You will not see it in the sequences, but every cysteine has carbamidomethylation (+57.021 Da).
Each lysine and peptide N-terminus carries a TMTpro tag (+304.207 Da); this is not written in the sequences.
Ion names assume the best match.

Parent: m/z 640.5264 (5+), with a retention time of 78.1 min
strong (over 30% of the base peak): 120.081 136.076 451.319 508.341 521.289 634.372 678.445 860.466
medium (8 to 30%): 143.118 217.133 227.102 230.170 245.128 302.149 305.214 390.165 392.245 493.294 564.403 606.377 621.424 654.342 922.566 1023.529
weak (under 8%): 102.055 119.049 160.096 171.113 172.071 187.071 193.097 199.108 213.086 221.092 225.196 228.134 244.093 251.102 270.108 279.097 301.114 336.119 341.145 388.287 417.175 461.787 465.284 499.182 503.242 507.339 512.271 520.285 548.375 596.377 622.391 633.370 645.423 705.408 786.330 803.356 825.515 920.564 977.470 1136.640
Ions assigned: 451.319 -> y1+; 508.341 -> y2+; 621.424 -> y3+; 678.445 -> y4+; 825.515 -> y5+; 922.566 -> y6+; 461.787 -> y6++; 392.245 -> b1+; 521.289 -> b2+; 634.372 -> b3+; 860.466 -> b5+; 1023.529 -> b6+; 493.294 -> a2+; 606.377 -> a3+; 143.118 -> internal VA-CO; 171.113 -> internal VA; 172.071 -> internal NG; 187.071 -> internal GE; 193.097 -> internal YG-CO; 199.108 -> internal PE-CO; 213.086 -> internal DP; 217.133 -> internal PF-CO; 221.092 -> internal YG; 227.102 -> internal PE; 228.134 -> internal LN; 244.093 -> internal AGD; 245.128 -> internal PF; 251.102 -> internal DY-CO; 279.097 -> internal DY; 301.114 -> internal NGE; 302.149 -> internal PFG; 336.119 -> internal GDY; 390.165 -> internal PEY; 417.175 -> internal DPFG; 499.182 -> internal DYGY; 102.055 -> imm E; 120.081 -> imm F; 136.076 -> imm Y; 305.214 -> cleaved tag
Proposed peptide: SEIPEYLNGEVAGDYGYDPFGLGK
ID confidence: fairly high, 90%
Mods: only the fixed ones; Molecular formula: C134[13C]14H218N28[15N]4O46; Monoisotopic mass: 3197.6054 Da; Precursor error: -3.1 ppm; Intensity explained: 84%; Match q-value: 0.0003; Residues the ladder does not order: P4-E5, L7-D18

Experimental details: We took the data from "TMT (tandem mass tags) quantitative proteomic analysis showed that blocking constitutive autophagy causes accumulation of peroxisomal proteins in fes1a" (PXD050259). Sample organism: Arabidopsis thaliana. Experimental condition: material: seedlings; medium: MS solid medium. Digestion: trypsin. Precursors were fragmented using HCD; instrument: Q Exactive HF.